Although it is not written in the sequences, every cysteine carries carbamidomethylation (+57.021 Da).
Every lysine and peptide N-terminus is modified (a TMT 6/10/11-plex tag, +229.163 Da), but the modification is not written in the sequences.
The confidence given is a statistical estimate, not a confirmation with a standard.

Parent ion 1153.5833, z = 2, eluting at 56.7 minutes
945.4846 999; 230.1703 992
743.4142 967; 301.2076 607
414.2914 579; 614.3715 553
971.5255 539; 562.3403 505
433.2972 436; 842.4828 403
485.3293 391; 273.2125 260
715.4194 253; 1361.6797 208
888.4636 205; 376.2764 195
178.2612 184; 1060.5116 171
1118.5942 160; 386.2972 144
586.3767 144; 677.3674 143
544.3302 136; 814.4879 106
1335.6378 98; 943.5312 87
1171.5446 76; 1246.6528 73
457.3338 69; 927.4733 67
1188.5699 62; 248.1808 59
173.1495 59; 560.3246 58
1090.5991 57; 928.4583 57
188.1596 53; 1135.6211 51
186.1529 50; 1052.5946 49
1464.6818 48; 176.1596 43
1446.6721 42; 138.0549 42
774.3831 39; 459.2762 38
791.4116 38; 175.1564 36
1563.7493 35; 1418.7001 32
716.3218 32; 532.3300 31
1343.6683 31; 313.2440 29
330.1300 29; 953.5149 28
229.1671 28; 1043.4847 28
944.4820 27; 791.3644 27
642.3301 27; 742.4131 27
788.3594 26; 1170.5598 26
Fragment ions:
| m/z | ion |
|---|---|
| 376.2764 | y1 |
| 433.2972 | y2 |
| 562.3403 | y3 |
| 677.3674 | y4 |
| 791.4116 | y5 |
| 888.4636 | y6 |
| 945.4846 | y7 |
| 1060.5116 | y8 |
| 1188.5699 | y9 |
| 1335.6378 | y10 |
| 1464.6818 | y11 |
| 1563.7493 | y12 |
| 301.2076 | b1 |
| 414.2914 | b2 |
| 485.3293 | b3 |
| 614.3715 | b4 |
| 743.4142 | b5 |
| 842.4828 | b6 |
| 971.5255 | b7 |
| 1118.5942 | b8 |
| 1246.6528 | b9 |
| 1361.6797 | b10 |
| 1418.7001 | b11 |
| 544.3302 | y3-H2O |
| 774.3831 | y5-NH3 |
| 927.4733 | y7-H2O |
| 928.4583 | y7-NH3 |
| 1043.4847 | y8-NH3 |
| 1170.5598 | y9-H2O |
| 1171.5446 | y9-NH3 |
| 1446.6721 | y11-H2O |
| 953.5149 | b7-H2O |
| 1343.6683 | b10-H2O |
| 273.2125 | a1 |
| 386.2972 | a2 |
| 457.3338 | a3 |
| 586.3767 | a4 |
| 715.4194 | a5 |
| 814.4879 | a6 |
| 943.5312 | a7 |
| 1090.5991 | a8 |
| 330.1300 | internal AEE |
| 230.1703 | tag ion |
Interpretation: ALAEEVEFQDGPNDEGK, 99%
Modifications: only the fixed ones | Chemical formula: C94[13C]8H158N22[15N]2O36 | Theoretical neutral mass: 2305.1480 Da | Mass error: +1.8 ppm | Matched intensity: 91% | Neutral mass: 2305.152 Da | Residues whose order the peaks leave open: none

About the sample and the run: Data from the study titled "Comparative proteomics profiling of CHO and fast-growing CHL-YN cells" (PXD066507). The sample was prepared from Cricetulus griseus. The sample: tmt channels: CHO-K1-IgG cells, CHL-YN-IgG cells, lung tissue (triplicates); fraction: 12. Proteolytic enzyme: trypsin. Mass spectrometer Orbitrap Fusion Lumos, fragmentation HCD.